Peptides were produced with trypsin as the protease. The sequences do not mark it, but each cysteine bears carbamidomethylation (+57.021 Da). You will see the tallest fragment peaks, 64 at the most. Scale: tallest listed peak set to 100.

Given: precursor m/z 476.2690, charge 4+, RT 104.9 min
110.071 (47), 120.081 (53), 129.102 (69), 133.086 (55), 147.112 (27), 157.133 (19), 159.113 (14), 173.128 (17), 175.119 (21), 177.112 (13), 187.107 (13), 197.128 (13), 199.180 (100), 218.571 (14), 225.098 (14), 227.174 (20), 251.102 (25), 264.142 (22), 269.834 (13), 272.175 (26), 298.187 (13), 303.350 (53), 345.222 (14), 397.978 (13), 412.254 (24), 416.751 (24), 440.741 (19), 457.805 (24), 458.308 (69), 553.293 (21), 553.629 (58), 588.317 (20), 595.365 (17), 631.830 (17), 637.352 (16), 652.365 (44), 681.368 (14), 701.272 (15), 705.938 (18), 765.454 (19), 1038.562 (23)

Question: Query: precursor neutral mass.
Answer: A neutral mass of 1901.047 Da follows from (m/z − 1.00728) × 4.

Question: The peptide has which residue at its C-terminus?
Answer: Residue: arginine (R).

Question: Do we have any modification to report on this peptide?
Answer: No modification to report.

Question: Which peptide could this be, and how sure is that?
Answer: LLQSVVSHGASDLHLVAR
Estimated confidence: 0.99

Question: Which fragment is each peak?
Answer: 199.180: a2, 458.308: y4, 110.071: immonium H, 1038.562: y10, 175.119: y1, 227.174: b2, 588.317: y11++, 595.365: y5, 631.830: y12++, 681.368: y13++, 345.222: y3, 298.187: y5++

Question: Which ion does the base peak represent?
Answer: m/z 199.180 represents a2, namely the first 2 residues (LL), charge 1+, minus CO.

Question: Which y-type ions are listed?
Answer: y1, y3, y4, y5, y10, y11, y12 and y13.